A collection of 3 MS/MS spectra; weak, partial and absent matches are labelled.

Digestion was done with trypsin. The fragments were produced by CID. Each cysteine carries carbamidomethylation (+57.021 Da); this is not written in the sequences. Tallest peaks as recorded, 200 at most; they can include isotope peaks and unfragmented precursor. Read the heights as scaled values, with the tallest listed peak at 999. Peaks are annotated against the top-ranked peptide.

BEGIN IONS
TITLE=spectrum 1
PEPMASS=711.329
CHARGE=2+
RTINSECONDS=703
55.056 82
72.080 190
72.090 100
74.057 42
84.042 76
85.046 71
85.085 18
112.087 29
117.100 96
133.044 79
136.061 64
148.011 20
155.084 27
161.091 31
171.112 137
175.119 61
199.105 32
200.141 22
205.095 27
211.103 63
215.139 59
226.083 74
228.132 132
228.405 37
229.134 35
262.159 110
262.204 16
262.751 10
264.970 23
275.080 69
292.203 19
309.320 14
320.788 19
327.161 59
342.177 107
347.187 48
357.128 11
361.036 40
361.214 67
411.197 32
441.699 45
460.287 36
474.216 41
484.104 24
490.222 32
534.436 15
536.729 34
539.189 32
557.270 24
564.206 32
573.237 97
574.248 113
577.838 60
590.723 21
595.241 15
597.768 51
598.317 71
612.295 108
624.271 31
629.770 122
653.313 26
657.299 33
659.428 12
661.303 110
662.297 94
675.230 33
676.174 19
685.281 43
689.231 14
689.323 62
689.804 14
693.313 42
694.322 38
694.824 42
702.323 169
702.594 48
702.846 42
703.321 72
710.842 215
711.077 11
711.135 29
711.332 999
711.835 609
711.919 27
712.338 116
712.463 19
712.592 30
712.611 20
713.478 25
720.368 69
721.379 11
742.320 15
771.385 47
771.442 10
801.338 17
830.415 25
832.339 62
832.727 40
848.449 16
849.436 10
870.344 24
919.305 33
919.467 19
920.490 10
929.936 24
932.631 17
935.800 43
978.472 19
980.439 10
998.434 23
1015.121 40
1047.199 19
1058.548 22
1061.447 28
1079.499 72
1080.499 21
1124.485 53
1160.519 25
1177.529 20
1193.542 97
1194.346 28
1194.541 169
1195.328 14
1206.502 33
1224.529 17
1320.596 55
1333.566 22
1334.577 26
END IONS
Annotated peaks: 72.080: Imm-V, 112.087: Imm-R-NH3, 133.044: Imm-C(cam), 175.119: y1, 200.141: a2, 211.103: b2-NH3, 228.132: b2, 229.134: b2 iso1, 342.177: b3, 361.214: y3, 460.287: y4, 573.237: b5, 661.303: y11^2+, 702.323: parent-NH3^2+, 710.842: parent^2+, 720.368: y6, 830.415: y7-H2O, 832.339: b7, 919.467: y8, 1079.499: y9, 1080.499: y9 iso1, 1193.542: y10, 1194.541: y10 iso1
Leading candidate: VQNCAQMEVVSR at M+1
Confidence in the match: 0.85
Close rivals: VQN[Deamidated]CAQMEVVSR (0.05)
A deamidated peptide is hard to tell from a heavier isotope of the unmodified one.
Organism: Equus caballus
Observed mass: 1420.643 Da (M+1 peak)

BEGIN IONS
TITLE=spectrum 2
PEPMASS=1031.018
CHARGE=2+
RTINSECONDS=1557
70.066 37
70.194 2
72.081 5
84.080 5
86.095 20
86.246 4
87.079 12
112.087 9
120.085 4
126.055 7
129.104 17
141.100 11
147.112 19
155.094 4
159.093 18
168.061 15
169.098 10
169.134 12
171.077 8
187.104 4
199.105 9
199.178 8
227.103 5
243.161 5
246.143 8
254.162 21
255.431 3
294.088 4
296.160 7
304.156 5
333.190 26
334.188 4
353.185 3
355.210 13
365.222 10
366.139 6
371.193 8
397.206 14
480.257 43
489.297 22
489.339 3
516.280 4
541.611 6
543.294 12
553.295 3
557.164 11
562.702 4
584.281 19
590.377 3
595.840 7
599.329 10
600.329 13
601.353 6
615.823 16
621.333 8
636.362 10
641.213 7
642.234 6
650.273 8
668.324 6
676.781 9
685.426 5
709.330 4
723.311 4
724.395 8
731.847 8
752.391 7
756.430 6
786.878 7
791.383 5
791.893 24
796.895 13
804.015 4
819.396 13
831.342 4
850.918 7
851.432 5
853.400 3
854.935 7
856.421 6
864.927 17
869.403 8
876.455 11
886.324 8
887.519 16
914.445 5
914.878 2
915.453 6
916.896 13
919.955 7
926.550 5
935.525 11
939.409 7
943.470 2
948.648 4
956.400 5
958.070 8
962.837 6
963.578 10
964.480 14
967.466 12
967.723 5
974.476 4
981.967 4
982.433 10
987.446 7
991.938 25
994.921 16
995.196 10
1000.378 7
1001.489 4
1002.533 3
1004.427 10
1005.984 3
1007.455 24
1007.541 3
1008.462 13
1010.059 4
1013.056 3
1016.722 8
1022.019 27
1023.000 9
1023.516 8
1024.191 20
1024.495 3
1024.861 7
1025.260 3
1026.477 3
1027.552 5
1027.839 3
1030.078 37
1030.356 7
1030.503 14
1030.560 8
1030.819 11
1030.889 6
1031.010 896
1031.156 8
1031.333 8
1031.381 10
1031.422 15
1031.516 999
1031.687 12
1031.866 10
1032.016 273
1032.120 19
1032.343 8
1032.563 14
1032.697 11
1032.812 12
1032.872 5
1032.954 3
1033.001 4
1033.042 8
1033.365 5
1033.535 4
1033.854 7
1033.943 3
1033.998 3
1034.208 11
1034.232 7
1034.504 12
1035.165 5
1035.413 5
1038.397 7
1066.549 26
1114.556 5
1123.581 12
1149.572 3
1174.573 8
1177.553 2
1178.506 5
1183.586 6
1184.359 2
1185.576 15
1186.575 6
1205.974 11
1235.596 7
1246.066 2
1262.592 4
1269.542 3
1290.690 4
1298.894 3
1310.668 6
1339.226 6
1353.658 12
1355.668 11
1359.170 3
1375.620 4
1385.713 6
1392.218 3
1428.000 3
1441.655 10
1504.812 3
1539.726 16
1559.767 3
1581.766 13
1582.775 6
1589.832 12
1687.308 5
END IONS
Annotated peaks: 70.066: Imm-P, 84.080: Imm-K-NH3, 86.095: Imm-L/I, 112.087: Imm-R-NH3, 147.112: y1, 159.093: Imm-W, 254.162: b2, 296.160: PTP internal, 333.190: y2, 355.210: b3, 397.206: PALD internal, 480.257: y3, 584.281: b11-H2O^2+, 599.329: b5, 668.324: b13-H2O^2+, 731.847: y13^2+, 791.383: b15^2+, 856.421: b16-NH3^2+, 864.927: b16^2+, 876.455: y7, 914.445: b8, 1001.489: b9, 1022.019: parent-H2O^2+, 1031.010: parent^2+, 1185.576: b11, 1186.575: b11 iso1, 1353.658: b13, 1581.766: b15, 1582.775: b15 iso1
Leading candidate: RPTPFPMSSPSPALDFWK
Confidence in the match: 0.70
Close rivals: none
Observed mass: 2060.021 Da

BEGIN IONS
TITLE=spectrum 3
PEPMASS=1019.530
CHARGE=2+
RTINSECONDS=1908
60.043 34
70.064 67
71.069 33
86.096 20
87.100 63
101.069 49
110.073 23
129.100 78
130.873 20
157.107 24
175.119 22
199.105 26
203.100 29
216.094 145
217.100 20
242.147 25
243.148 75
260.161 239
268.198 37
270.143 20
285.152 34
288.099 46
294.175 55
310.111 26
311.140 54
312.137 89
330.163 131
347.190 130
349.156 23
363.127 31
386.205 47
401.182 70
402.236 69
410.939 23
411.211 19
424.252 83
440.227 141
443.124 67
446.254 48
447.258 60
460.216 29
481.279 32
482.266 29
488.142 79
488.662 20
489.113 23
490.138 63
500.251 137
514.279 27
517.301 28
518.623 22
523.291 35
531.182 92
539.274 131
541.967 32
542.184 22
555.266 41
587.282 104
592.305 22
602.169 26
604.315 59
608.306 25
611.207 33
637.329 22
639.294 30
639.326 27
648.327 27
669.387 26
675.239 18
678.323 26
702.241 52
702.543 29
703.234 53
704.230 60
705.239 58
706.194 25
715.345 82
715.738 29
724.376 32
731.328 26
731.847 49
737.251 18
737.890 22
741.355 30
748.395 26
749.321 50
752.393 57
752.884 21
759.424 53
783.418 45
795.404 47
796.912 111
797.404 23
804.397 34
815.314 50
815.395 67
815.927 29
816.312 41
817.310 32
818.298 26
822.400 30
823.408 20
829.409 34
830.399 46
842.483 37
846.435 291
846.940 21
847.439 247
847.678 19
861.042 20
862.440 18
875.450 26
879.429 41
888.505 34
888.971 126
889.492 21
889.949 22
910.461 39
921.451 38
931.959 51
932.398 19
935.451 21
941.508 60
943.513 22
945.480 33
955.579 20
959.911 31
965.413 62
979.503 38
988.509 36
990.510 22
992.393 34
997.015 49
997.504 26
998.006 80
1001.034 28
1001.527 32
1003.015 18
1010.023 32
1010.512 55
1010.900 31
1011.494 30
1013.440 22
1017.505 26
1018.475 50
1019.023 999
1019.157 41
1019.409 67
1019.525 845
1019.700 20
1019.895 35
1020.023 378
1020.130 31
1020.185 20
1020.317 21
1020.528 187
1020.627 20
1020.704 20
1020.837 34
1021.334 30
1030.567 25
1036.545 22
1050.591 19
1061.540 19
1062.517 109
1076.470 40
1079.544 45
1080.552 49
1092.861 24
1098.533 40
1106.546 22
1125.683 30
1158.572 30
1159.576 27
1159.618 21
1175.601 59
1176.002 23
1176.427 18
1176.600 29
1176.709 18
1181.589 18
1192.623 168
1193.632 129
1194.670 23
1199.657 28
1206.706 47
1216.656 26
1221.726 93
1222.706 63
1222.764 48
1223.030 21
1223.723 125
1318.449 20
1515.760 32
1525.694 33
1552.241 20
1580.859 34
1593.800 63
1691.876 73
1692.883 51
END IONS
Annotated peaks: 60.043: Imm-S, 70.064: Imm-P, 86.096: Imm-L/I, 101.069: Imm-Q, 242.147: y2-H2O, 260.161: y2, 311.140: b2, 330.163: y3-NH3, 347.190: y3, 401.182: PTMA internal, 446.254: y4, 500.251: PTMAV internal, 517.301: y5, 523.291: b4, 587.282: PTMAVS internal, 637.329: b5, 648.327: y6, 804.397: b7-H2O, 822.400: b7, 823.408: b7 iso1, 829.409: y8-NH3, 846.435: y8, 847.439: y8 iso1, 879.429: b8, 941.508: y9-H2O, 1010.512: parent-H2O^2+, 1019.525: parent^2+, 1020.023: parent^2+ iso1, 1061.540: b10-H2O, 1062.517: b10-NH3, 1079.544: b10, 1080.552: b10 iso1, 1159.618: y11, 1175.601: b11-NH3, 1176.600: b11-NH3 iso1, 1192.623: b11, 1193.632: b11 iso1, 1216.656: y12, 1515.760: y15, 1691.876: b16, 1692.883: b16 iso1
Leading candidate: YFVLNNAGSLIPTMAVSQL
Confidence in the match: 0.99
Close rivals: none
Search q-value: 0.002
Observed mass: 2037.045 Da
Cleavage: one end was not made by the enzyme